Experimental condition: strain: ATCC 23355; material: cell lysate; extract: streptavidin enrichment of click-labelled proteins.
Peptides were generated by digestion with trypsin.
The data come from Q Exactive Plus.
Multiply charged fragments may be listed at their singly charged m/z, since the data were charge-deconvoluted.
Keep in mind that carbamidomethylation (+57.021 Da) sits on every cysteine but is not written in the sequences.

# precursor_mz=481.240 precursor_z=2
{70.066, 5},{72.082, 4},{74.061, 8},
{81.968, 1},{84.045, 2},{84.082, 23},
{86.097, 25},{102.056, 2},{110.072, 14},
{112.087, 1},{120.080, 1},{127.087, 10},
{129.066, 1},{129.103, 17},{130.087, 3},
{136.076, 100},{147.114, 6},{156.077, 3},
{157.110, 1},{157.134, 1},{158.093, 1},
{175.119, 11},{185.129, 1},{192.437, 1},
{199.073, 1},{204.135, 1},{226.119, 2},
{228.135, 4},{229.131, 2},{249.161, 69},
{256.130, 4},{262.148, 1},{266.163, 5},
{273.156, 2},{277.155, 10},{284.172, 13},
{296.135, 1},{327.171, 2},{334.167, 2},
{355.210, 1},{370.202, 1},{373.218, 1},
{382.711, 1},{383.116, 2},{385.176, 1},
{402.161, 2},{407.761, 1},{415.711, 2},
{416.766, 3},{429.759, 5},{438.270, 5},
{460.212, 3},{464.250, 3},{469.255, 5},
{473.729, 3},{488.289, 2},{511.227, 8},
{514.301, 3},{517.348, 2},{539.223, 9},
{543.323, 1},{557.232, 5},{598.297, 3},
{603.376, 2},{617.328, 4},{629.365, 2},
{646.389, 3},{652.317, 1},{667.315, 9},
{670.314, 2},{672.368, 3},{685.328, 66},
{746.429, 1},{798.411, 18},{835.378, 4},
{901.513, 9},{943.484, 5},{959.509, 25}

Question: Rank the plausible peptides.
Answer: YLSENAHK
Match confidence: secure

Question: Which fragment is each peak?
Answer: {"imm. E-H2O": 84.045, "imm. K-NH3": 84.082, "imm. L/I": 86.097, "imm. E": 102.056, "imm. H": 110.072, "y1-H2O+": 129.103, "y1-NH3+": 130.087, "imm. Y": 136.076, "y1+": 147.114, "a2+": 249.161, "y2-H2O+": 266.163, "b2+": 277.155, "y2+": 284.172, "y3+": 355.210, "int SENA": 402.161, "y4+": 469.255, "y5+": 598.297, "y6-H2O+": 667.315, "y6+": 685.328, "y7+": 798.411}

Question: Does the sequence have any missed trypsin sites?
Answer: It has none.

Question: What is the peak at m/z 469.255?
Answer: Assignment for m/z 469.255: y4+, i.e. the last 4 residues (NAHK), charge 1+.